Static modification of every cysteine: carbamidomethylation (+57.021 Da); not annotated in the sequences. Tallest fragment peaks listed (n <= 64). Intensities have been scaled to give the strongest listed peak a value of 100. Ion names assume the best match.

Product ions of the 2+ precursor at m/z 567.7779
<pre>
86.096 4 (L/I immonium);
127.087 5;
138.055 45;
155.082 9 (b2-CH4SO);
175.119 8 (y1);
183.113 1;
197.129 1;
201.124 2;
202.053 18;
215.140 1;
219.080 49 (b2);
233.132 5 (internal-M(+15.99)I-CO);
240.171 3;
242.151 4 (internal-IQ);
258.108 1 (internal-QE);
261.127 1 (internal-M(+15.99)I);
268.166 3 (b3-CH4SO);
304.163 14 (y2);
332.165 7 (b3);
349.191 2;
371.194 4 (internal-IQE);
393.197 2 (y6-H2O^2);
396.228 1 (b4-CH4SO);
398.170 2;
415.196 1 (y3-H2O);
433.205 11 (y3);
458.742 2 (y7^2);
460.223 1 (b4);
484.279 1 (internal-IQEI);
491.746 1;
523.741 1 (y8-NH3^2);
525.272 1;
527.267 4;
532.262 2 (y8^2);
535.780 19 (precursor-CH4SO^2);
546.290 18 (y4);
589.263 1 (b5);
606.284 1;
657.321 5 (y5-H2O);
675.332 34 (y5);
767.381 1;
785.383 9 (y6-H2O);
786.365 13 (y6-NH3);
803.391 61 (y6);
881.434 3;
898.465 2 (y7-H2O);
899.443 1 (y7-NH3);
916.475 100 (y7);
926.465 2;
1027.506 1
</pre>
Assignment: AM(+15.99)IQEIEER
Match confidence: confident
Mods: oxidation on M2
Cleavages seen: 8 of 8
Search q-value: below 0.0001
Neutral mass: 1133.541 Da
Residues the ladder does not order: none

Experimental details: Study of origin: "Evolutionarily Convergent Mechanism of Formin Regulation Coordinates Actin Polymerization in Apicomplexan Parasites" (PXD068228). Sample: Toxoplasma gondii ME49. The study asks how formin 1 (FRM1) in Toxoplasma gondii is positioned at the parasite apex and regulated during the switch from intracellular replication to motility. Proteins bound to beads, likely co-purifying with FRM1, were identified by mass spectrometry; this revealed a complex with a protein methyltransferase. The sample: strain: ME49; extract: in-gel tryptic digest. For digestion, trypsin was used. Acquisition was done on Orbitrap Eclipse.